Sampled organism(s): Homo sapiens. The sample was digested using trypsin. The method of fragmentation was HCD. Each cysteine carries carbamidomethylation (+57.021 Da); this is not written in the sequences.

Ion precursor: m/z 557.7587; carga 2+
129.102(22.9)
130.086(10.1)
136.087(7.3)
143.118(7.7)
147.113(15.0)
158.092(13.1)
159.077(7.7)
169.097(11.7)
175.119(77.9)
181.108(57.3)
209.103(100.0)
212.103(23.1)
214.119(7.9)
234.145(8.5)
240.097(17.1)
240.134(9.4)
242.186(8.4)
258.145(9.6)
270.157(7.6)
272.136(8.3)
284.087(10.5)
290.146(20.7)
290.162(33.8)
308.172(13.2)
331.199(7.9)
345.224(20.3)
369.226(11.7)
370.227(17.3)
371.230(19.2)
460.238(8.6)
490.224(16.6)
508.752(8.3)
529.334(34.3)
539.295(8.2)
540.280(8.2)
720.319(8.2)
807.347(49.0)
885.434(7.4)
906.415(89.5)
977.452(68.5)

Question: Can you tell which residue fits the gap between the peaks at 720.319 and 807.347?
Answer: They sit 87.028 apart, and that matches serine (S) (residue mass 87.032).

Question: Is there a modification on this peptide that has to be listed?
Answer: No modification to report.

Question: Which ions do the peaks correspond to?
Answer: 175.119 [y1], 290.146 [y2], 490.224 [y4], 720.319 [y6], 807.347 [y7], 906.415 [y8], 977.452 [y9], 209.103 [b2], 308.172 [b3], 158.092 [y1-NH3], 272.136 [y2-H2O], 290.162 [b3-H2O], 181.108 [a2], 240.134 [internal-AVS-H2O], 258.145 [internal-AVS]

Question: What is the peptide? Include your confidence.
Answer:
1. HAVSTEAEDR - secure

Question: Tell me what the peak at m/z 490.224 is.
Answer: m/z 490.224 is labelled y4, which refers to the last 4 residues (AEDR), charge 1+.